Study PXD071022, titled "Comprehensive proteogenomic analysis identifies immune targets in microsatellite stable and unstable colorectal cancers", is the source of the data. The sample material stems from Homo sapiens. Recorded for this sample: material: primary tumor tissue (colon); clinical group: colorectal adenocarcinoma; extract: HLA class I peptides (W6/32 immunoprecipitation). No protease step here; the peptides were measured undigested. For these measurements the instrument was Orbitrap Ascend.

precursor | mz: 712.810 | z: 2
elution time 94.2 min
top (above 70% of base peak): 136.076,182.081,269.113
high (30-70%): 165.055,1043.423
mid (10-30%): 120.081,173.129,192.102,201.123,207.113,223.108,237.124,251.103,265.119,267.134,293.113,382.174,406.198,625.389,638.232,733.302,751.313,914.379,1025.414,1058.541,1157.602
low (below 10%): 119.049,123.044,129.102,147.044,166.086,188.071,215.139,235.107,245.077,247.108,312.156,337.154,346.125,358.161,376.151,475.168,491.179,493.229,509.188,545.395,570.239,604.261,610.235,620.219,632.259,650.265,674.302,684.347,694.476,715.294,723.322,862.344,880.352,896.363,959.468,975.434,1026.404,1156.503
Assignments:
182.081 y1 +Y
269.113 y2 +S
674.302 y5 +YEL
265.119 b2 +YT
509.188 b4 +ED
638.232 b5 +E
751.313 b6 +I
914.379 b7 +Y
1043.423 b8 +E
1156.503 b9 +L
251.103 y2-H2O
493.229 y4-H2O
247.108 b2-H2O
376.151 b3-H2O
491.179 b4-H2O
620.219 b5-H2O
733.302 b6-H2O
896.363 b7-H2O
1025.414 b8-H2O
237.124 a2
610.235 a5
723.322 a6
173.129 internal LS-CO
201.123 internal LS
245.077 internal ED
293.113 internal YE
346.125 internal TED
358.161 internal DEI
406.198 internal EIY
475.168 internal TEDE
136.076 imm(Y)
Best match: YTEDEIYELSY - 0.99
Mods: none
Calculated mass: 1423.6031 Da
Matched intensity: 66%
Bonds covered: 8 of 10
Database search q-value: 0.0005
Observed mass: 1423.605 Da